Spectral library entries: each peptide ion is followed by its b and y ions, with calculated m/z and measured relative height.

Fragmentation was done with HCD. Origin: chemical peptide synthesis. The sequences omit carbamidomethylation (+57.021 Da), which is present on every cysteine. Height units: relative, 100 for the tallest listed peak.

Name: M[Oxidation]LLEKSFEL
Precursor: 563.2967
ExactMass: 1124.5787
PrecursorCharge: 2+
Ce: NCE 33
mzs: [132.10,261.13,374.21,623.34,752.38,865.47,994.49]
intensities: [100,35,57,31,43,70,25]
ion: ["y1","b2","b3","y5","y6","y7","b8"]

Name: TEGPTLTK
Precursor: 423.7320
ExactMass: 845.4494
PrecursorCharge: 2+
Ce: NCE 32
mzs: [147.11,231.10,248.16,280.18,288.12,308.69,361.24,462.29,559.34,616.37,745.41]
intensities: [8,30,21,4,3,1,15,5,14,100,17]
ion: ["y1","b2","y2","y5^2+","b3","y6^2+","y3","y4","y5","y6","y7"]

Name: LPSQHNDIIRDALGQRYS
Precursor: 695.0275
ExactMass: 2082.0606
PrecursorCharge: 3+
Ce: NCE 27
mzs: [106.05,211.14,269.11,298.18,426.23,533.28,563.29,587.82,589.82,610.29,645.33,646.36,677.34,680.85,703.87,723.38,737.39,760.89,792.36,794.42,829.42,829.93,893.45,936.97,985.50]
intensities: [4,20,3,7,11,3,6,4,6,13,16,47,8,11,8,7,5,31,10,7,75,44,24,100,28]
ion: ["y1","b2","y2","b3","b4","y9^2+","b5","b10^2+","y10^2+","y5","b11^2+","y11^2+","b6","b12^2+","y12^2+","y6","b13^2+","y13^2+","b7","y7","y14^2+","b15^2+","y15^2+","y16^2+","y17^2+"]

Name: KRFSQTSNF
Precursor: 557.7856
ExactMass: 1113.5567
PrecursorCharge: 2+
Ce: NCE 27
mzs: [166.09,280.13,285.20,367.16,418.22,475.25,647.36,748.41,835.44,949.48]
intensities: [19,40,9,9,19,100,20,26,46,38]
ion: ["y1","y2","b2","y3","b7^2+","b8^2+","b5","b6","b7","b8"]

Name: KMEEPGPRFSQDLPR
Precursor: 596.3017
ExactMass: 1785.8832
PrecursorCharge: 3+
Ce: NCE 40
mzs: [175.12,260.14,272.17,385.26,500.28,586.81,628.34,635.34,699.86,715.37,764.38,829.90,862.44]
intensities: [84,4,24,97,6,4,5,100,21,12,37,66,16]
ion: ["y1","b2","y2","y3","y4","y10^2+","y5","y11^2+","y12^2+","y6","y13^2+","y14^2+","y7"]

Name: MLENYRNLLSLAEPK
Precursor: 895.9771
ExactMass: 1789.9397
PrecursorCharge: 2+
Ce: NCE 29
mzs: [147.11,244.17,245.13,373.21,374.17,444.25,517.76,557.33,574.30,617.82,644.36,674.36,709.39,757.45,773.91,807.38,830.46,921.42,984.57,1034.51,1147.59,1234.62,1347.71,1418.75,1547.79]
intensities: [9,100,3,6,1,7,2,3,1,5,6,2,5,2,2,3,1,2,1,4,7,6,6,12,58]
ion: ["y1","y2","b2","y3","b3","y4","b8^2+","y5","b9^2+","b10^2+","y6","b11^2+","y12^2+","y7","y13^2+","b6","y14^2+","b7","y9","b8","b9","b10","b11","b12","b13"]

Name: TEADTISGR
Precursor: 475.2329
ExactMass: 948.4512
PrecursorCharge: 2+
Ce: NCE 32
mzs: [175.12,231.10,232.14,267.16,302.13,319.17,417.16,432.26,518.21,533.30,648.33,719.37,775.35,848.41]
intensities: [4,54,3,1,7,18,2,13,1,39,32,100,1,6]
ion: ["y1","b2","y2","y5^2+","b3","y3","b4","y4","b5","y5","y6","y7","b8","y8"]

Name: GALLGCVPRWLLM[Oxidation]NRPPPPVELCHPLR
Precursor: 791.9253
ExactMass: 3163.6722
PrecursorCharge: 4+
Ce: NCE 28
mzs: [129.07,175.12,242.15,261.66,341.68,355.23,385.26,398.22,462.74,522.31,585.32,609.33,610.32,671.35,682.35,706.38,795.43,832.12,865.14,877.47,918.48,924.47,927.48,937.49,971.51,974.52,975.18,997.53,1012.88,1023.54,1120.59,1121.09,1121.11,1185.63,1242.17,1322.19]
intensities: [4,13,58,5,3,9,19,9,2,14,10,2,3,2,13,3,13,11,6,11,19,15,5,100,2,3,44,5,8,6,5,6,6,18,4,3]
ion: ["b2","y1","b3","y4^2+","y5^2+","b4","y3","y6^2+","y7^2+","y4","b15^3+","y10^2+","y15^3+","b7","y5","y12^2+","y6","y20^3+","y21^3+","b15^2+","y22^3+","y7","b24^3+","y23^3+","y16^2+","b17^2+","y24^3+","b26^3+","y25^3+","y8","y9","y18^2+","b20^2+","b21^2+","b22^2+","b23^2+"]

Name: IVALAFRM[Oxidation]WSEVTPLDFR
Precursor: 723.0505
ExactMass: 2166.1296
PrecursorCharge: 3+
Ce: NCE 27
mzs: [175.12,213.16,284.20,322.19,324.18,374.70,397.28,437.21,459.77,468.32,550.30,552.80,596.32,647.35,660.84,710.38,748.40,760.90,771.49,776.88,847.47,850.42,885.94,918.52,942.48,976.51,978.00,1027.53,1063.54,1104.60,1191.63,1249.62,1320.68,1419.75,1520.79]
intensities: [2,39,26,31,12,5,5,2,1,3,2,2,3,47,6,1,26,7,1,4,12,21,31,3,18,10,100,9,6,3,3,1,7,2,2]
ion: ["y1","b2","b3","y2","y5^2+","y6^2+","b4","y3","b8^2+","b5","y4","b9^2+","b10^2+","y5","b11^2+","b12^2+","y6","b13^2+","b7","y12^2+","y7","y13^2+","y14^2+","b8","y15^2+","y8","y16^2+","y17^2+","y9","b9","b10","y10","b11","b12","b13"]

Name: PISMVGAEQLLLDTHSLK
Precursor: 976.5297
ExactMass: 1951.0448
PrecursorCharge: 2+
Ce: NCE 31
mzs: [147.11,211.14,260.20,298.18,347.23,429.22,484.29,528.29,585.34,656.34,700.36,762.43,785.39,813.45,871.46,913.44,926.53,1026.53,1039.61,1167.67,1296.72,1367.72,1367.75,1424.77,1523.84]
intensities: [8,48,5,100,21,76,21,40,64,15,58,6,18,51,33,16,41,9,32,17,30,9,9,87,6]
ion: ["y1","b2","y2","b3","y3","b4","y4","b5","y5","b7","y6","y14^2+","b8","y7","y16^2+","b9","y8","b10","y9","y10","y11","b13","y12","y13","y14"]

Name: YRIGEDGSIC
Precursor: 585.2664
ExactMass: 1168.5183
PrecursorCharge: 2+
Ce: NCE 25
mzs: [179.05,292.13,734.35,850.36,878.40,991.48]
intensities: [100,20,6,5,42,96]
ion: ["y1","y2","b6","y8","b8","b9"]

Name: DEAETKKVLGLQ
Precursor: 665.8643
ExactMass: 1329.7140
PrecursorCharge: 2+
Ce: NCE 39
mzs: [147.08,245.08,260.16,316.11,317.18,430.27,443.79,445.16,529.33,543.83,546.20,608.35,657.43,674.30,785.52,802.39,886.57,901.46,1014.55,1015.61,1071.57,1086.65,1184.65]
intensities: [96,100,17,28,4,5,2,8,2,5,4,2,12,1,5,7,7,7,3,2,3,2,2]
ion: ["y1","b2","y2","b3","y3","y4","y8^2+","b4","y5","y10^2+","b5","y11^2+","y6","b6","y7","b7","y8","b8","b9","y9","b10","y10","b11"]